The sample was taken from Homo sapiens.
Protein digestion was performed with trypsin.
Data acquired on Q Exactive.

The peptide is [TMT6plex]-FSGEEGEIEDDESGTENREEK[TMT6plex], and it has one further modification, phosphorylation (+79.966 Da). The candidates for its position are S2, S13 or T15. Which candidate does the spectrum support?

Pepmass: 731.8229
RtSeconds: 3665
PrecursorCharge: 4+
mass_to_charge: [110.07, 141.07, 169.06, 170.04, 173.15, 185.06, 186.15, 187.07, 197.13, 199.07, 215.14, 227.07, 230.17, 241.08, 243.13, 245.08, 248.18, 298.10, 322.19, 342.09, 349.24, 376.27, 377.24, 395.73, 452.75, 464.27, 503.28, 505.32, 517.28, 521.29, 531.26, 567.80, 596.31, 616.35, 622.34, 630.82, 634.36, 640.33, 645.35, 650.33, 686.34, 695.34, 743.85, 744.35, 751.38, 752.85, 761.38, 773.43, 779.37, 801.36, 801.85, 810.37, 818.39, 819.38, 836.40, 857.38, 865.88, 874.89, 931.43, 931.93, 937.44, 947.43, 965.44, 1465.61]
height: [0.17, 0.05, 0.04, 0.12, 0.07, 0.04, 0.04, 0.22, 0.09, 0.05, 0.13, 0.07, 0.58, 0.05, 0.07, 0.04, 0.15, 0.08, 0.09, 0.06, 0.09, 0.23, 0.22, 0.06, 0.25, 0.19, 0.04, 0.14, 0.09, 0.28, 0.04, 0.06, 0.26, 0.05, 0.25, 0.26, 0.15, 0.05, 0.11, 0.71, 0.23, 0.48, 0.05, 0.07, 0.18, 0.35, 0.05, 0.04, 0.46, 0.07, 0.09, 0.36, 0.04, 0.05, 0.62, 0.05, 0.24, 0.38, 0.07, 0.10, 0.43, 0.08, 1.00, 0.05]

The site is S13: [TMT6plex]-FSGEEGEIEDDES[Phospho]GTENREEK[TMT6plex]. Modification at S13 explains y7^2 at 567.80 and y8^2 at 596.31; modification at T15 does not. ion(s): b4 at 650.33, b6 at 836.40 and b7 at 965.44 | fits: S13 | does not fit: S2.

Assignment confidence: confident, 99%
Interpreted peaks: y1 at 376.27 | y2 at 505.32 | y3 at 634.36 | y4^2 at 395.73 | y5^2 at 452.75 | y6^2 at 517.28 | y7^2 at 567.80 | y8^2 at 596.31 | b1 at 377.24 | b2 at 464.27 | b3 at 521.29 | b4 at 650.33 | b5 at 779.37 | b6 at 836.40 | b7 at 965.44 | y3-H2O at 616.35 | y4-NH3 at 773.43 | y9-H3PO4^2 at 630.82 | y10-H3PO4^2 at 695.34 | y11-H3PO4^2 at 752.85 | y12-H3PO4^2 at 810.37 | y13-H3PO4^2 at 874.89 | y14-H3PO4^2 at 931.43 | b3-H2O at 503.28 | b6-H2O at 818.39 | b7-H2O at 947.43 | a1 at 349.24 | a4 at 622.34 | a5 at 751.38 | a7 at 937.44 | internal GE-H2O at 169.06 | internal GE at 187.07 | internal EI-CO at 215.14 | internal ED-H2O at 227.07 | internal EI at 243.13 | internal ED at 245.08 | intact tag at 230.17 | y14-H3PO4^2+i at 931.93